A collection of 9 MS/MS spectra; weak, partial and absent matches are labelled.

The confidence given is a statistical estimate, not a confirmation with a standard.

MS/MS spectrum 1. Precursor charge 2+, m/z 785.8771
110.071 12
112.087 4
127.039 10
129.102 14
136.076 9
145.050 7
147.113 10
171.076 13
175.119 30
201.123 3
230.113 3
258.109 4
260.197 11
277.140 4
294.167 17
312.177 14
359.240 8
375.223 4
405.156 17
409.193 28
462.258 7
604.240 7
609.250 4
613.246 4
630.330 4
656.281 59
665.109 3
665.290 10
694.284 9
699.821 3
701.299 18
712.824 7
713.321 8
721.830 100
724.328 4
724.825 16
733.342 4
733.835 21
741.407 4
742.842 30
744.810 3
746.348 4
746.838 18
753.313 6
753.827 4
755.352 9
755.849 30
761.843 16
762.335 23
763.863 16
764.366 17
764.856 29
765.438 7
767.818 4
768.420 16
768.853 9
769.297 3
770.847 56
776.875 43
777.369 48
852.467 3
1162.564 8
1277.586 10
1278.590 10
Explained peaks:
m/z 147.11: y1 +K
m/z 260.20: y2 +I
m/z 375.22: y3 +D
m/z 462.26: y4 +S
m/z 1162.56: y10
m/z 1277.59: y11 +D
m/z 294.17: b2 +HR
m/z 409.19: b3 +D
m/z 656.28: b11^2
m/z 712.82: b12^2 +I
m/z 129.10: y1-H2O
m/z 277.14: b2-NH3
m/z 776.88: p-H2O^2
m/z 777.37: p-NH3^2
m/z 110.07: Imm-H
m/z 112.09: Imm-R-NH3
m/z 136.08: Imm-Y
m/z 713.32: b12^2 M+1
m/z 1278.59: y11 M+1
Potential peptides: {"HRDYETATLSDIK plus a sodium ion in place of a proton (+21.982 Da), site not determined": 0.90}
Source protein: Alpha-actinin-4 (ACTN4, O43707); Protein positions: 438-450

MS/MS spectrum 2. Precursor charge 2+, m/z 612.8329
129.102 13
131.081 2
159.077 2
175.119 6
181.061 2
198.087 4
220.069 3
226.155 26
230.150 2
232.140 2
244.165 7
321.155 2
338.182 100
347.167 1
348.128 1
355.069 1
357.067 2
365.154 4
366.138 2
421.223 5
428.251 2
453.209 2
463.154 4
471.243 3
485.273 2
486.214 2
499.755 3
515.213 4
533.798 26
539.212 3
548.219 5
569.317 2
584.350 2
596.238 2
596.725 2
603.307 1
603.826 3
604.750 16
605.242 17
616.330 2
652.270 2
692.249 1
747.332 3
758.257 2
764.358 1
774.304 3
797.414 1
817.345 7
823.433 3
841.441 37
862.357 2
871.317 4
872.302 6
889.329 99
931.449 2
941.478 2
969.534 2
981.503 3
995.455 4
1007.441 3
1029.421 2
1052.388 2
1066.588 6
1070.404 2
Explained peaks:
m/z 244.17: y2 +PK
m/z 428.25: y4 +PS
m/z 616.33: y6 +TS
m/z 841.44: y8 +PQ
m/z 421.22: y8^2
m/z 969.53: y9 +K
m/z 485.27: y9^2
m/z 1066.59: y10 +P
m/z 533.80: y10^2
m/z 569.32: y11^2 +A
m/z 159.08: b2 +SA
m/z 797.41: b8
m/z 981.50: b10 +PS
m/z 129.10: y1-H2O
m/z 226.16: y2-H2O
m/z 823.43: y8-H2O
m/z 131.08: a2
m/z 603.83: p-H2O^2
Potential peptides: {"SAPKPQTSPSPK": 0.99}
Mods: none; Chemical formula: C53H89N15O18; Precursor error: +0.2 ppm; Source protein: Adenylyl cyclase-associated protein 1 (CAP1, Q01518); Protein positions: 301-312

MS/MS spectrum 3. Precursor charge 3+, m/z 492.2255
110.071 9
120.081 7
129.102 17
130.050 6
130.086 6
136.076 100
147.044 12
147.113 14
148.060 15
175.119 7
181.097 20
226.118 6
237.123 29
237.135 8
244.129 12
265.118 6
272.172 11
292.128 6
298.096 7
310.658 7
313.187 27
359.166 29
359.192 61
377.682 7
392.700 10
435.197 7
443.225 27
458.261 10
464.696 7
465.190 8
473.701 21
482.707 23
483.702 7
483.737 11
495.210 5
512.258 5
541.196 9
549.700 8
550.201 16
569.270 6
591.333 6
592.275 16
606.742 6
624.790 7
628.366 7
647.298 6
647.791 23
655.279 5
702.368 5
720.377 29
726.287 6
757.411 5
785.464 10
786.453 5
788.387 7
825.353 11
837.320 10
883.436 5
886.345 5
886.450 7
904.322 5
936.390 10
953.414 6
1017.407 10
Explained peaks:
m/z 147.11: y1 +K
m/z 359.19: y3 +PS[+27.9949]
m/z 458.26: y4 +V
m/z 628.37: y6 +GL
m/z 757.41: y7 +E
m/z 886.45: y8 +E
m/z 512.26: y9^2 +H
m/z 592.28: y10^2 +C[+57.0215]
m/z 292.13: b2 +YQ
m/z 904.32: b7
m/z 1017.41: b8 +L
m/z 129.10: y1-H2O
m/z 130.09: y1-NH3
m/z 244.13: y2-H2O
m/z 647.30: y11-H2O^2
m/z 647.79: y11-NH3^2
m/z 110.07: Imm-H
m/z 136.08: Imm-Y
Potential peptides: {"YQC[+57.0215]HEEGLVPS[+27.9949]K": 0.90}
Mods: carbamidomethylation on C3 and formylation on S11; Chemical formula: C63H95N17O22S; Precursor error: -0.8 ppm; Source protein: Laminin subunit beta-2 (LAMB2, P55268); Protein positions: 747-758

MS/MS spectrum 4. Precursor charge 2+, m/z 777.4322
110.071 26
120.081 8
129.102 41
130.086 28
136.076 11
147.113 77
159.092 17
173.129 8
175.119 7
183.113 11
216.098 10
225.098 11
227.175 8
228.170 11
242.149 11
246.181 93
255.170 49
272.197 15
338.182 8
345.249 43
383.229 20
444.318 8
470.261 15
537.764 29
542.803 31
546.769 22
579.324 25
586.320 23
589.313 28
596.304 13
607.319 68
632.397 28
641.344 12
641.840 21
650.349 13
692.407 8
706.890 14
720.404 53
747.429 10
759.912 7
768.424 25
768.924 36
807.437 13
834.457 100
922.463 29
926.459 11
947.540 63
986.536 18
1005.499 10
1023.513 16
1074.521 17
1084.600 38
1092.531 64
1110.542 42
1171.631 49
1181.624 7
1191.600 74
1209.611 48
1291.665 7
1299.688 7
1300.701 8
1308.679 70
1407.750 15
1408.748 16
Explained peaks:
m/z 147.11: y1 +K
m/z 246.18: y2 +V
m/z 345.25: y3 +V
m/z 444.32: y4 +V
m/z 632.40: y6 +TS
m/z 747.43: y7 +D
m/z 834.46: y8 +S
m/z 947.54: y9 +I
m/z 1084.60: y10 +H
m/z 542.80: y10^2
m/z 1171.63: y11 +S
m/z 586.32: y11^2
m/z 1299.69: y12 +Q
m/z 650.35: y12^2
m/z 706.89: y13^2 +L
m/z 255.17: b2 +[+27.9949]-IL
m/z 383.23: b3 +Q
m/z 470.26: b4 +S
m/z 607.32: b5 +H
m/z 720.40: b6 +I
m/z 807.44: b7 +S
m/z 922.46: b8 +D
m/z 1023.51: b9 +T
m/z 1110.54: b10 +S
m/z 1209.61: b11 +V
m/z 1308.68: b12 +V
m/z 1407.75: b13 +V
m/z 129.10: y1-H2O
m/z 130.09: y1-NH3
m/z 228.17: y2-H2O
m/z 641.34: y12-H2O^2
m/z 641.84: y12-NH3^2
m/z 589.31: b5-H2O
m/z 1005.50: b9-H2O
m/z 1092.53: b10-H2O
m/z 546.77: b10-H2O^2
m/z 1191.60: b11-H2O
m/z 596.30: b11-H2O^2
m/z 227.18: a2
m/z 579.32: a5
m/z 692.41: a6
m/z 768.42: p-H2O^2
m/z 768.92: p-NH3^2
m/z 216.10: int(QS)
m/z 225.10: int(SH)
m/z 242.15: int(LQ)
m/z 338.18: int(SHI)
m/z 110.07: Imm-H
m/z 1300.70: y12 M+1
m/z 1408.75: b13 M+1
Potential peptides: {"[+27.9949]-ILQSHISDTSVVVK": 0.85}
Mods: formylation on the N-terminus; Chemical formula: C68H116N18O23; Precursor error: +2.4 ppm

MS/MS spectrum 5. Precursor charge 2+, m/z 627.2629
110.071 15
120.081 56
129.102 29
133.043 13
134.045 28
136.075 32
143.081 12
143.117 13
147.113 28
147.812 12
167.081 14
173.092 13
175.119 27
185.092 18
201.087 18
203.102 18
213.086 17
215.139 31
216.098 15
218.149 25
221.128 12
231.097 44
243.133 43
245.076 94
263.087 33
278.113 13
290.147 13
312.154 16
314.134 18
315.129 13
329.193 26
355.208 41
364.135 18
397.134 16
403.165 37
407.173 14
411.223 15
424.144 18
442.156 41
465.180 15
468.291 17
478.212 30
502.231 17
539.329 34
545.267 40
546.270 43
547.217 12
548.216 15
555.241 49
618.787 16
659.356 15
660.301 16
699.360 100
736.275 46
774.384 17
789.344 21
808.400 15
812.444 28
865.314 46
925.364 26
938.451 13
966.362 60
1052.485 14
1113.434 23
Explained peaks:
m/z 134.05: y1 +D
m/z 263.09: y2 +E
m/z 364.14: y3 +T
m/z 465.18: y4 +T
m/z 243.13: b2 +IE
m/z 403.17: b3 +C[+57.0215]
m/z 502.23: b4 +V
m/z 660.30: b6 +SA
m/z 789.34: b7 +E
m/z 245.08: y2-H2O
m/z 215.14: a2
m/z 133.04: Imm-C(cam)
Potential peptides: {"IEC[+57.0215]VSAETTED": 0.99}
Mods: carbamidomethylation on C3; Chemical formula: C49H80N12O24S; Precursor error: -1.3 ppm; Source protein: Serotransferrin (TF, P02787); Protein positions: 385-395

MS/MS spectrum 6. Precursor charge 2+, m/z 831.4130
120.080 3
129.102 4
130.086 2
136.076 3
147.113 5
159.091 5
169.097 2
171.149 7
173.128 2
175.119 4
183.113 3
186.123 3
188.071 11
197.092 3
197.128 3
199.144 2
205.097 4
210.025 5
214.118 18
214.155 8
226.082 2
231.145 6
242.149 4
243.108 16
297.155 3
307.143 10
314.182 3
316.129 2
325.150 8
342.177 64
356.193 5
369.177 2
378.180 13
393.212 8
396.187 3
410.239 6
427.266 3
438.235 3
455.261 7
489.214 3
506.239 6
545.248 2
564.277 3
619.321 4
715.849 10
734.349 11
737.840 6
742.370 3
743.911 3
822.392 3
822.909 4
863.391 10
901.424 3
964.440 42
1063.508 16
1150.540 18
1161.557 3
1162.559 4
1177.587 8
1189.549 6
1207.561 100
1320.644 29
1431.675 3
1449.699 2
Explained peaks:
m/z 147.11: y1 +K
m/z 307.14: y2 +C[+57.0215]
m/z 378.18: y3 +A
m/z 506.24: y4 +Q
m/z 619.32: y5 +L
m/z 734.35: y6 +S[+27.9949]
m/z 863.39: y7 +E
m/z 964.44: y8 +T
m/z 1063.51: y9 +V
m/z 1150.54: y10 +S
m/z 1207.56: y11 +G
m/z 1320.64: y12 +I
m/z 214.12: b2 +VN
m/z 342.18: b3 +Q
m/z 455.26: b4 +I
m/z 129.10: y1-H2O
m/z 130.09: y1-NH3
m/z 489.21: y4-NH3
m/z 1189.55: y11-H2O
m/z 1431.68: y13-NH3
m/z 715.85: y13-H2O^2
m/z 197.09: b2-NH3
m/z 325.15: b3-NH3
m/z 438.24: b4-NH3
m/z 186.12: a2
m/z 314.18: a3
m/z 427.27: a4
m/z 214.16: int(QI-CO)
m/z 242.15: int(QI)
m/z 243.11: int(NQ)
m/z 356.19: int(NQI)
Potential peptides: {"VNQIGSVTES[+27.9949]LQAC[+57.0215]K": 0.85, "VNQIGSVTES[+27.9949]IQAC[+57.0215]K": 0.05}
Mods: formylation on S10 and carbamidomethylation on C14; Chemical formula: C68H116N20O26S; Precursor error: +1.5 ppm

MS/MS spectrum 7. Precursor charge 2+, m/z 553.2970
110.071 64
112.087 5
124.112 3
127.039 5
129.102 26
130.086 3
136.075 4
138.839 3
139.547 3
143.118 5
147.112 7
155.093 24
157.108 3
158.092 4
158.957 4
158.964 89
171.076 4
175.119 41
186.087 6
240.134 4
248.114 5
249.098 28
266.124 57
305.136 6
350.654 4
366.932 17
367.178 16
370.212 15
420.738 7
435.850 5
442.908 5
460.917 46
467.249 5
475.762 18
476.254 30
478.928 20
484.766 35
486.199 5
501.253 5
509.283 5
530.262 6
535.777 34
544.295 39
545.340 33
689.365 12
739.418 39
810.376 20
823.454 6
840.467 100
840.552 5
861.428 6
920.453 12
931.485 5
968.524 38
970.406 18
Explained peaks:
m/z 175.12: y1 +R
m/z 545.34: y5
m/z 739.42: y6 +H[+57.0215]
m/z 370.21: y6^2
m/z 840.47: y7 +T
m/z 420.74: y7^2
m/z 968.52: y8 +Q
m/z 484.77: y8^2
m/z 266.12: b2 +HQ
m/z 157.11: y1-H2O
m/z 158.09: y1-NH3
m/z 475.76: y8-H2O^2
m/z 476.25: y8-NH3^2
m/z 248.11: b2-H2O
m/z 249.10: b2-NH3
m/z 544.30: p-H2O^2
m/z 110.07: Imm-H
m/z 112.09: Imm-R-NH3
Potential peptides: {"HQTH[+57.0215]GSLLR": 0.75}

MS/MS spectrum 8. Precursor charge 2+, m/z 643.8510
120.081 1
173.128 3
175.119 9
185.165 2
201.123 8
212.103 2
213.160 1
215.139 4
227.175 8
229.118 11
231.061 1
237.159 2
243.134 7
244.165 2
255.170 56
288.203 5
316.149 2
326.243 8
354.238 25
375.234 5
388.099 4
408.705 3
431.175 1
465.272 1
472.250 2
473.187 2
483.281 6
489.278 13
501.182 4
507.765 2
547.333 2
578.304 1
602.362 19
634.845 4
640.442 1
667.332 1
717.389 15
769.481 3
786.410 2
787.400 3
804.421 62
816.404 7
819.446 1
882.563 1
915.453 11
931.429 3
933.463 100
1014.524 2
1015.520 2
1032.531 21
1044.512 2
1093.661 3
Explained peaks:
m/z 175.12: y1 +R
m/z 288.20: y2 +I
m/z 375.23: y3 +S
m/z 489.28: y4 +N
m/z 602.36: y5 +I
m/z 717.39: y6 +D
m/z 804.42: y7 +S
m/z 933.46: y8 +E
m/z 1032.53: y9 +V
m/z 255.17: b2 +[+27.9949]-LL
m/z 354.24: b3 +V
m/z 483.28: b4 +E
m/z 472.25: y4-NH3
m/z 786.41: y7-H2O
m/z 787.40: y7-NH3
m/z 915.45: y8-H2O
m/z 1014.52: y9-H2O
m/z 507.77: y9-H2O^2
m/z 237.16: b2-H2O
m/z 465.27: b4-H2O
m/z 667.33: b6-H2O
m/z 227.18: a2
m/z 326.24: a3
m/z 634.85: p-H2O^2
m/z 173.13: int(SI-CO)
m/z 185.17: int(LV-CO)
m/z 201.12: int(SI)
m/z 213.16: int(LV)
m/z 229.12: int(VE)
m/z 316.15: int(VES)
m/z 431.18: int(VESD)
m/z 1015.52: y9-H2O M+1
Potential peptides: {"[+27.9949]-LLVESDINSIR": 0.80}

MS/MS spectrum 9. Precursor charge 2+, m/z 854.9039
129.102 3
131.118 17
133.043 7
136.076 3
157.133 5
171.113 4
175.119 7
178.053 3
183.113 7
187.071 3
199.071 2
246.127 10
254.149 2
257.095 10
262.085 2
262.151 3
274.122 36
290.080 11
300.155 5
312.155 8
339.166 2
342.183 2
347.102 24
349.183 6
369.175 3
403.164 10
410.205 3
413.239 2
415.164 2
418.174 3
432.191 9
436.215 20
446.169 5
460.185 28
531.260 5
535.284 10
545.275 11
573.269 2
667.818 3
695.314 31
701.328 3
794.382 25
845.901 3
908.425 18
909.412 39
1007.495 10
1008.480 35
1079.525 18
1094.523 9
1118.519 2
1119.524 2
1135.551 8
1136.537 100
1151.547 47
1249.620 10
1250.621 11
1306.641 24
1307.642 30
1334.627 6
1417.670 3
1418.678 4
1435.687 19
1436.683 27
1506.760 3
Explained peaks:
m/z 175.12: y1 +R
m/z 262.15: y2 +S
m/z 349.18: y3 +S
m/z 436.22: y4 +S
m/z 535.28: y5 +V
m/z 695.31: y6 +C[+57.0215]
m/z 794.38: y7 +V
m/z 909.41: y8 +N[+0.9840]
m/z 1008.48: y9 +V
m/z 1136.54: y11 +GA
m/z 1249.62: y12 +I
m/z 1306.64: y13 +G
m/z 1435.69: y14 +E
m/z 274.12: b2 +LC[+57.0215]
m/z 403.16: b3 +E
m/z 460.19: b4 +G
m/z 573.27: b5 +I
m/z 701.33: b7 +GA
m/z 531.26: y10-H2O^2
m/z 1118.52: y11-H2O
m/z 1417.67: y14-H2O
m/z 246.13: a2
m/z 432.19: a4
m/z 545.28: a5
m/z 845.90: p-H2O^2
m/z 171.11: int(GI)
m/z 187.07: int(EG)
m/z 262.09: int(C[+57.0215]E-CO)
m/z 290.08: int(C[+57.0215]E)
m/z 300.16: int(EGI)
m/z 347.10: int(C[+57.0215]EG)
m/z 133.04: Imm-C(cam)
m/z 1119.52: y11-H2O M+1
m/z 1250.62: y12 M+1
m/z 1307.64: y13 M+1
m/z 1418.68: y14-H2O M+1
m/z 1436.68: y14 M+1
Potential peptides: {"LC[+57.0215]EGIGAVN[+0.9840]VC[+57.0215]VSSSR": 0.98}
Mods: carbamidomethylation on C2, deamidation on N9 and carbamidomethylation on C11; Chemical formula: C68H117N21O26S2; Precursor error: +0.7 ppm; Source protein: Keratin, type II cuticular Hb1 (KRT81, Q14533); Protein positions: 417-432

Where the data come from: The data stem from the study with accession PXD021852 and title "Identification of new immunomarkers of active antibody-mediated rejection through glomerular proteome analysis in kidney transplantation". Sample origin: Homo sapiens. Proteolytic enzyme: trypsin. The measurements were made on Orbitrap Fusion Lumos.